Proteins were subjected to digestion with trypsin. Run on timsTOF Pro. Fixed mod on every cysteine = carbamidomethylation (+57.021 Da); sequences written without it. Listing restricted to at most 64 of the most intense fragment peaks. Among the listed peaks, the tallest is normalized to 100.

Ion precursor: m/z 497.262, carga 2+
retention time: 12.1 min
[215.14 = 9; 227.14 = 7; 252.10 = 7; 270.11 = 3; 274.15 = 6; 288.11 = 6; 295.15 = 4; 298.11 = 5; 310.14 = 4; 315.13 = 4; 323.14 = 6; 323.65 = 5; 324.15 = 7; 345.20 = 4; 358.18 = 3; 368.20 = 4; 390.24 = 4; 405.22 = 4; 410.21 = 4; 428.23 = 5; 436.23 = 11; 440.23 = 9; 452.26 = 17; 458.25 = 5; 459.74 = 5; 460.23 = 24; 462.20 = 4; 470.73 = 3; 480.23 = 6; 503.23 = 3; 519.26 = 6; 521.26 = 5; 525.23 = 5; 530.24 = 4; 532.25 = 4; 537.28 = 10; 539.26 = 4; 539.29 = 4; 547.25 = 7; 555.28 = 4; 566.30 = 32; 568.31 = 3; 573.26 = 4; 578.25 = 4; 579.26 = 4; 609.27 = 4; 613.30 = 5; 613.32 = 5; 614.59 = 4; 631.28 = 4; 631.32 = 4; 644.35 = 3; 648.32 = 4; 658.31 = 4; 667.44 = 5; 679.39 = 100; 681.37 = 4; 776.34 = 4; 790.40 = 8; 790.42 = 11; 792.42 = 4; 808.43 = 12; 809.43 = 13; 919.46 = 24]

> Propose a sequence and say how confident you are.
- GQELNAHPK (99%)

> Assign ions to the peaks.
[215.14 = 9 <?>; 227.14 = 7 <y2-NH3>; 252.10 = 7 <?>; 270.11 = 3 <?>; 274.15 = 6 <?>; 288.11 = 6 <?>; 295.15 = 4 <?>; 298.11 = 5 <?>; 310.14 = 4 <?>; 315.13 = 4 <b3>; 323.14 = 6 <?>; 323.65 = 5 <?>; 324.15 = 7 <?>; 345.20 = 4 <?>; 358.18 = 3 <?>; 368.20 = 4 <?>; 390.24 = 4 <?>; 405.22 = 4 <?>; 410.21 = 4 <b4-H2O>; 428.23 = 5 <?>; 436.23 = 11 <internal LNAH>; 440.23 = 9 <?>; 452.26 = 17 <y4>; 458.25 = 5 <?>; 459.74 = 5 <y8-H2O²⁺>; 460.23 = 24 <y8-NH3²⁺>; 462.20 = 4 <?>; 470.73 = 3 <?>; 480.23 = 6 <?>; 503.23 = 3 <?>; 519.26 = 6 <?>; 521.26 = 5 <?>; 525.23 = 5 <b5-NH3>; 530.24 = 4 <?>; 532.25 = 4 <?>; 537.28 = 10 <?>; 539.26 = 4 <?>; 539.29 = 4 <?>; 547.25 = 7 <?>; 555.28 = 4 <?>; 566.30 = 32 <y5>; 568.31 = 3 <?>; 573.26 = 4 <?>; 578.25 = 4 <?>; 579.26 = 4 <?>; 609.27 = 4 <?>; 613.30 = 5 <b6>; 613.32 = 5 <?>; 614.59 = 4 <?>; 631.28 = 4 <?>; 631.32 = 4 <?>; 644.35 = 3 <?>; 648.32 = 4 <?>; 658.31 = 4 <?>; 667.44 = 5 <?>; 679.39 = 100 <y6>; 681.37 = 4 <?>; 776.34 = 4 <?>; 790.40 = 8 <?>; 790.42 = 11 <y7-H2O>; 792.42 = 4 <?>; 808.43 = 12 <y7>; 809.43 = 13 <?>; 919.46 = 24 <y8-NH3>]

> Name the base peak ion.
m/z 679.39 is y6: the last 6 residues (LNAHPK), charge 1+.

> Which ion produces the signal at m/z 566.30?
m/z 566.30 is identified as y5, representing the last 5 residues (NAHPK), charge 1+.

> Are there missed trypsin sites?
No missed sites.

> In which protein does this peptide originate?
Pyridoxine/pyridoxamine 5'-phosphate oxidase (pdxH, B8H292), residues 94 to 102.